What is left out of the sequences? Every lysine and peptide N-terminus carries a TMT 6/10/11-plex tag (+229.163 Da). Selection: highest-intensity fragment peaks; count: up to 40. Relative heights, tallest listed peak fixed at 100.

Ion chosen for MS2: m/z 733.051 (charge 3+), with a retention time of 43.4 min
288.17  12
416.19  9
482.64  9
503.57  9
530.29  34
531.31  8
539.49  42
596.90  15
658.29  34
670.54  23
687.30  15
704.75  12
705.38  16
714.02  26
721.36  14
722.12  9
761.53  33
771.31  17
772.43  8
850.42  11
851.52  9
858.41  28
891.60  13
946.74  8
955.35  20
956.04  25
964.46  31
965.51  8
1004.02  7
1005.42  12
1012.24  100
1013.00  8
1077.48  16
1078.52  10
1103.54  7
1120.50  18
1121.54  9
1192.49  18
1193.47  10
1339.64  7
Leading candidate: AAEWYNIDFSLQNQLR (0.99)
Mods: only the fixed ones; Formula: C97[13C]4H150N25[15N]O29; Explained intensity: 87%; Backbone bonds with an ion: 12 of 15; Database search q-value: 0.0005; Protein: Protein flightless-1 homolog (FLII, Q13045); Position in protein: 386-401; Organism: Homo sapiens
Peak identities: 288.17 [y2], 416.19 [y3], 530.29 [y4], 658.29 [y5], 771.31 [y6], 858.41 [y7], 1005.42 [y8], 503.57 [y8++], 1120.50 [y9], 687.30 [b4], 850.42 [b5], 964.46 [b6], 482.64 [b6++], 1077.48 [b7], 539.49 [b7++], 1192.49 [b8], 596.90 [b8++], 1339.64 [b9], 670.54 [b9++], 714.02 [b10++], 891.60 [b13++], 955.35 [b14++], 1012.24 [b15++], 1103.54 [y9-NH3], 704.75 [b10-H2O++], 761.53 [b11-H2O++], 531.31 [y4 13C], 772.43 [y6 13C], 965.51 [b6 13C], 1078.52 [b7 13C], 1121.54 [y9 13C], 1193.47 [b8 13C]

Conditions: This one is from Homo sapiens. Enzyme: trypsin. Peptides were fragmented with CID and the spectra were recorded on Orbitrap Fusion Lumos. Fragment tolerance: 0.5 m/z.